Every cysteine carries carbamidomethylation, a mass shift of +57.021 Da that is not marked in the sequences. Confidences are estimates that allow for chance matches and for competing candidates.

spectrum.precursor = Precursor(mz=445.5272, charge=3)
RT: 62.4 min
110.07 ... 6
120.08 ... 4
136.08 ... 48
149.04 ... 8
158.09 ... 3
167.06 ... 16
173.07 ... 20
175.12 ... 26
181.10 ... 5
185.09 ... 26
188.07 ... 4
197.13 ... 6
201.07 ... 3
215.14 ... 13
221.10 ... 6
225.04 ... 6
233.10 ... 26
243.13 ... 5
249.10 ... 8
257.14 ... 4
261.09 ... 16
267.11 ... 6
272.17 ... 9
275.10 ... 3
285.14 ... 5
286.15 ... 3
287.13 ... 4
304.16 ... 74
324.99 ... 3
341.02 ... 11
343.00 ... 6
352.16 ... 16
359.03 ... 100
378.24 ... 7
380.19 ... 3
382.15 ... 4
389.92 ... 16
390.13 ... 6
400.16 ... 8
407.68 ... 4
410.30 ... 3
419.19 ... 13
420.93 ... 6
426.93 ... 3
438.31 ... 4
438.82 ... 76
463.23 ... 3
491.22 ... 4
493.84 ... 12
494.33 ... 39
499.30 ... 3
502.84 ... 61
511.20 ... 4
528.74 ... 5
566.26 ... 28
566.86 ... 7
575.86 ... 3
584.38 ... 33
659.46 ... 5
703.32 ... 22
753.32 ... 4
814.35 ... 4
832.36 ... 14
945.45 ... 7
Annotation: nothing assigned
Matches: not identified

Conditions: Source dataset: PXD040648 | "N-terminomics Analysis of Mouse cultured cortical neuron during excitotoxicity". Sampled organism(s): Mus musculus. Sample details: strain: C57BL/6; material: primary cortical neurons (embryonic, 7 days in vitro); medium: neurobasal medium with B27; extract: N-terminal peptide enrichment (TAILS); fraction: fraction 1. The digestion used trypsin. Which instrument and fragmentation? LTQ Orbitrap and HCD.